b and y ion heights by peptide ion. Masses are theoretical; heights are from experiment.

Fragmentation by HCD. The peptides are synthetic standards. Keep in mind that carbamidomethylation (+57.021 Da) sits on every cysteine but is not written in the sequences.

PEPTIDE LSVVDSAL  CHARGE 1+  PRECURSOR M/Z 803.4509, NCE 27
(201.1234, 6) b_2,
(290.1711, 6) y_3,
(300.1918, 53) b_3,
(399.2602, 61) b_4,
(405.1980, 20) y_4,
(504.2664, 49) y_5,
(514.2871, 65) b_5,
(601.3192, 39) b_6,
(603.3348, 16) y_6,
(672.3563, 100) b_7,
(690.3668, 7) y_7

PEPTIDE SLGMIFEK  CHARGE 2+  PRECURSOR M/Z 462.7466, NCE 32
(147.1128, 17) y_1,
(201.1234, 30) b_2,
(258.1448, 27) b_3,
(276.1554, 21) y_2,
(389.1853, 3) b_4,
(423.2238, 45) y_3,
(502.2694, 3) b_5,
(536.3079, 18) y_4,
(667.3484, 7) y_5,
(724.3698, 100) y_6,
(837.4539, 2) y_7

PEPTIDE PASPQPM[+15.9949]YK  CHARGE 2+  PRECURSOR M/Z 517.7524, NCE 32
(147.1128, 29) y_1,
(169.0972, 77) b_2,
(256.1292, 45) b_3,
(310.1761, 9) y_2,
(390.1915, 15) y_6(2+),
(433.7075, 5) y_7(2+),
(481.2405, 10) b_5,
(554.2643, 100) y_4,
(682.3229, 5) y_5,
(779.3756, 42) y_6,
(866.4077, 36) y_7,
(937.4448, 30) y_8

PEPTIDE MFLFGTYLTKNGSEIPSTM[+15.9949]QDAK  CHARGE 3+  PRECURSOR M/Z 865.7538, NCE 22
(147.1128, 2) y_1,
(218.1499, 2) y_2,
(279.1162, 13) b_2,
(333.1768, 1) y_3,
(392.2002, 12) b_3,
(447.2053, 36) y_8(2+),
(503.7473, 6) y_9(2+),
(539.2687, 4) b_4,
(596.2901, 2) b_5,
(687.3497, 1) b_12(2+),
(697.3378, 3) b_6,
(709.3185, 1) y_6,
(730.8658, 3) b_13(2+),
(795.3871, 27) b_14(2+),
(811.8881, 3) y_15(2+),
(851.9291, 15) b_15(2+),
(860.4011, 18) b_7,
(868.4302, 3) y_16(2+),
(893.4033, 100) y_8,
(900.4554, 1) b_16(2+),
(949.9619, 4) y_17(2+),
(973.4852, 1) b_8,
(1000.4857, 2) y_18(2+),
(1006.4874, 5) y_9,
(1028.9965, 9) y_19(2+),
(1074.5328, 3) b_9,
(1102.5306, 10) y_20(2+),
(1135.5299, 2) y_10,
(1159.0726, 5) y_21(2+),
(1202.6278, 1) b_10,
(1589.7668, 4) b_14,
(1702.8510, 5) b_15

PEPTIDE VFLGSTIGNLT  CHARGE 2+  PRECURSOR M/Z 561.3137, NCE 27
(120.0655, 62) y_1,
(233.1496, 31) y_2,
(247.1441, 100) b_2,
(347.1925, 2) y_3,
(360.2282, 14) b_3,
(404.2140, 8) y_4,
(417.2496, 8) b_4,
(504.2816, 6) b_5,
(517.2980, 7) y_5,
(605.3293, 11) b_6,
(618.3457, 6) y_6,
(718.4134, 14) b_7,
(762.3992, 5) y_8,
(775.4349, 10) b_8,
(875.4833, 8) y_9,
(889.4778, 44) b_9,
(1002.5618, 20) b_10

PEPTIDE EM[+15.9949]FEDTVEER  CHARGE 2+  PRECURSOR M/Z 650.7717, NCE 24
(175.1190, 12) y_1,
(277.0853, 30) b_2,
(304.1616, 22) y_2,
(424.1537, 7) b_3,
(433.2041, 50) y_3,
(512.7327, 19) y_8(2+),
(532.2725, 24) y_4,
(553.1963, 1) b_4,
(586.2504, 6) y_9(2+),
(633.3203, 39) y_5,
(748.3472, 78) y_6,
(868.3393, 2) b_7,
(877.3898, 51) y_7,
(1024.4581, 100) y_8

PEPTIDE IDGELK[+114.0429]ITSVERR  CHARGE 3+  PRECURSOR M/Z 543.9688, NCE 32
(166.1137, 1) y_2(2+),
(175.1190, 4) y_1,
(229.1183, 8) b_2,
(286.1397, 1) b_3,
(323.6852, 1) y_5(2+),
(331.2201, 5) y_2,
(374.2090, 2) y_6(2+),
(430.7511, 4) y_7(2+),
(551.8200, 7) y_8(2+),
(608.3621, 17) y_9(2+),
(672.8834, 5) y_10(2+),
(701.3940, 77) y_11(2+),
(747.4108, 2) y_6,
(758.9075, 100) y_12(2+)

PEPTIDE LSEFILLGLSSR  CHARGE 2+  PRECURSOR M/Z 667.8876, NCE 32
(175.1190, 18) y_1,
(201.1234, 26) b_2,
(262.1510, 4) y_2,
(330.1660, 15) b_3,
(349.1830, 17) y_3,
(462.2671, 15) y_4,
(477.2344, 28) b_4,
(519.2885, 97) y_5,
(590.3184, 18) b_5,
(632.3726, 71) y_6,
(703.4025, 7) b_6,
(745.4567, 100) y_7,
(858.5407, 44) y_8,
(1005.6091, 30) y_9,
(1134.6517, 14) y_10,
(1221.6837, 14) y_11

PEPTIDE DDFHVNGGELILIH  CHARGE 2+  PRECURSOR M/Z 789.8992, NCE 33
(156.0768, 100) y_1,
(231.0612, 1) b_2,
(269.1608, 24) y_2,
(382.2449, 10) y_3,
(486.1963, 2) b_9(2+),
(495.3289, 3) y_4,
(515.1885, 29) b_4,
(542.7383, 3) b_10(2+),
(601.3380, 6) y_11(2+),
(614.2569, 14) b_5,
(674.8723, 3) y_12(2+),
(728.2998, 5) b_6,
(785.3213, 3) b_7,
(842.3428, 2) b_8,
(851.4985, 2) y_8,
(965.5414, 7) y_9,
(971.3854, 17) b_9,
(1064.6099, 5) y_10,
(1084.4694, 22) b_10,
(1197.5535, 18) b_11,
(1310.6376, 9) b_12,
(1423.7216, 3) b_13

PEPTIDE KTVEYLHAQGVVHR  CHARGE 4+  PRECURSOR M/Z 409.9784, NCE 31
(156.5926, 19) y_2(2+),
(175.1190, 67) y_1,
(206.1268, 17) y_3(2+),
(230.1499, 5) b_2,
(255.6610, 3) y_4(2+),
(284.1717, 5) y_5(2+),
(301.8351, 9) y_8(3+),
(312.1779, 92) y_2,
(329.2183, 4) b_3,
(348.2010, 3) y_6(2+),
(383.7196, 7) y_7(2+),
(393.8842, 3) y_10(3+),
(411.2463, 100) y_3,
(436.2372, 16) b_7(2+),
(452.2490, 71) y_8(2+),
(458.2609, 7) b_4,
(469.9212, 3) y_12(3+),
(471.7558, 11) b_8(2+),
(508.7910, 21) y_9(2+),
(510.3147, 5) y_4,
(535.7851, 13) b_9(2+),
(564.2958, 31) b_10(2+),
(567.3362, 35) y_5,
(590.3227, 24) y_10(2+),
(613.8300, 3) b_11(2+),
(621.3243, 8) b_5,
(654.8440, 47) y_11(2+),
(695.3947, 23) y_6,
(704.3782, 7) y_12(2+),
(734.4083, 7) b_6,
(766.4318, 33) y_7,
(871.4672, 3) b_7,
(903.4908, 11) y_8,
(942.5043, 3) b_8,
(1016.5748, 3) y_9